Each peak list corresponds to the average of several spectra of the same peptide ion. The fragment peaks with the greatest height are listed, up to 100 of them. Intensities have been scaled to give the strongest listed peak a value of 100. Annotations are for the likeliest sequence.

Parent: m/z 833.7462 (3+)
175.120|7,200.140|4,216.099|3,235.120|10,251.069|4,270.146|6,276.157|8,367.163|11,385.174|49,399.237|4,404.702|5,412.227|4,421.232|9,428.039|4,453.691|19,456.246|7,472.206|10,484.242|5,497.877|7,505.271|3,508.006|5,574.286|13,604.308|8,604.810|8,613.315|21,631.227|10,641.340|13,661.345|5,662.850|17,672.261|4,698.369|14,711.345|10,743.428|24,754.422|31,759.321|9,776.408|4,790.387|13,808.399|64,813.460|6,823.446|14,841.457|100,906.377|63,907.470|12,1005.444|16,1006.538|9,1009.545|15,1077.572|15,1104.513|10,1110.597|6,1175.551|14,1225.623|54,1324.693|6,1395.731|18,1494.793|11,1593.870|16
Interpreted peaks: int. AK = 200.140, int. PH = 235.120, int. PAT = 270.146, y(2) = 276.157, int. PATD = 385.174, b(3) = 399.237, y(8)-H3PO4^2+ = 404.702, b(7)-H2O^2+ = 412.227, b(7)^2+ = 421.232, y(8)^2+ = 453.691, int. PATDV = 484.242, y(6)-H3PO4 = 574.286, b(11)-H2O^2+ = 604.308, b(11)-H2O^2+ isotope = 604.810, b(11)^2+ = 613.315, int. PHS(+79.97)SAA = 631.227, b(5) = 641.340, b(12)^2+ = 662.850, y(6) = 672.261, b(13)^2+ = 698.369, y(7)-H3PO4 = 711.345, b(6) = 754.422, y(8)-H3PO4 = 808.399, a(7) = 813.460, b(7)-H2O = 823.446, b(7) = 841.457, y(8) = 906.377, y(9)-H3PO4 = 907.470, y(9) = 1005.444, y(10)-H3PO4 = 1006.538, b(9) = 1009.545, y(11)-H3PO4 = 1077.572, y(10) = 1104.513, b(10) = 1110.597, y(11) = 1175.551, b(11) = 1225.623, b(12) = 1324.693, b(13) = 1395.731, b(14) = 1494.793, b(15) = 1593.870
Peptide: RLENQLSPATDVAVVPHS(+79.97)SAAKE (tentative); alternatively RLENQLSPATDVAVVPHSS(+79.97)AAKE (tentative)
Taxon: Escherichia coli

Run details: The sample was obtained from Escherichia coli. Fragmentation by HCD.